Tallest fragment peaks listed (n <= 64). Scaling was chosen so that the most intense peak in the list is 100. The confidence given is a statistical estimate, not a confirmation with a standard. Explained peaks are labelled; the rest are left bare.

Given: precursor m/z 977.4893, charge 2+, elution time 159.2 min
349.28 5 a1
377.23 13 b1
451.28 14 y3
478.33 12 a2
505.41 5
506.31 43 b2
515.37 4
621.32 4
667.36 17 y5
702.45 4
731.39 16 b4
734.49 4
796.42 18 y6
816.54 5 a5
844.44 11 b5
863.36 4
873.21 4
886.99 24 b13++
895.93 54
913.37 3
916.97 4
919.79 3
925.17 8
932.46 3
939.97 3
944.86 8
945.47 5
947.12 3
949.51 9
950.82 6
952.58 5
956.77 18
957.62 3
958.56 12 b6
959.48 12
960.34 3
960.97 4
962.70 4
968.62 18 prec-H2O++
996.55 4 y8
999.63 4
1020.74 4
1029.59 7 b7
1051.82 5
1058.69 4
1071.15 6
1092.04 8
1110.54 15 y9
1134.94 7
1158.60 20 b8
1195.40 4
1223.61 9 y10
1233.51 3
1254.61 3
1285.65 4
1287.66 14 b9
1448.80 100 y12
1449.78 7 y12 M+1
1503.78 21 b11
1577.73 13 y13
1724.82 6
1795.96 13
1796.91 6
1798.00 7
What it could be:
- (tmt)-FEPQINAEESEIRY, probability 99%
Modified residues: a TMT 6/10/11-plex tag on the N-terminus
Chemical formula: C84[13C]4H133N20[15N]O29
Theoretical neutral mass: 1952.9683 Da
Mass error: -2.2 ppm
Taxon: Rattus norvegicus
Neutral mass: 1952.964 Da
Termini: one end was not made by the enzyme
Order not shown by the fragments: P3-Q4, S10-E11, I12-R13

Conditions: The sample analysed here came from Rattus norvegicus. Sample conditions: strain: Han Wistar (RjHan:WI); time: 12 weeks on diet; diet: CDAA and CSAA animals mixed in one TMT plex. Protein digestion was performed with trypsin. Precursors were fragmented using CID; instrument: Orbitrap Fusion Lumos. Fragment m/z values are accurate only to about 0.5.